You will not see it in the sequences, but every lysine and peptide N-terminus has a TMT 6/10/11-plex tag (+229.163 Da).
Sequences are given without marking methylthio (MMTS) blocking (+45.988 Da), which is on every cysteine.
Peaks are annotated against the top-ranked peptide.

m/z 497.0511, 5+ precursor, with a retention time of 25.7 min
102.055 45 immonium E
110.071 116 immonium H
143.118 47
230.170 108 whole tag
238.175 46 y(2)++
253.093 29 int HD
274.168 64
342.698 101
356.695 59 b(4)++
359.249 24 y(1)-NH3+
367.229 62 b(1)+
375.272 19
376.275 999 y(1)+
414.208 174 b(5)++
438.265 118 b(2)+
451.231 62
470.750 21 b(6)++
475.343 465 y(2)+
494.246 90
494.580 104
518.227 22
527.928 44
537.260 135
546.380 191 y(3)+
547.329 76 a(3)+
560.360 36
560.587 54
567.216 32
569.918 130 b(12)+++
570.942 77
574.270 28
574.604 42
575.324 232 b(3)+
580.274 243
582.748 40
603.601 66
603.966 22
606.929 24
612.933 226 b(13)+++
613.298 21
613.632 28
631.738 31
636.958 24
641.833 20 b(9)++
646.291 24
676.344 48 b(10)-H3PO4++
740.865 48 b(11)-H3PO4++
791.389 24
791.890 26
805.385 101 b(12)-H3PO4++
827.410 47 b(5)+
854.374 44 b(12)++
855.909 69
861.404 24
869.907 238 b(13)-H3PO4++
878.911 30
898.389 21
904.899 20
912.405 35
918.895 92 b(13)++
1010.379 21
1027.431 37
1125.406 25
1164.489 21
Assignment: HAHHDLGRES(+79.97)EEEVAVK
Match confidence: 99%
Other candidates: -
Formula: C97[13C]8H168N29[15N]2O36P
Theoretical neutral mass: 2480.2215 Da
Precursor mass error: -1.0 ppm
Intensity explained: 67%
Bonds covered: 12 of 16
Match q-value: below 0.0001
Protein: Histidine rich calcium binding protein (Hrc, G5E8J6)
Observed mass: 2480.219 Da

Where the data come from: Material from Mus musculus was analysed. Conditions of this sample: strain: C57BL/6J; material: quadriceps muscle; extract: TiO2 phosphopeptide enrichment (acetyl-lysine flow-through); sex: female; mixed groups: young, aged, aged + Corylin, pooled reference. Cleaved with trypsin. Instrument = Orbitrap Fusion Lumos.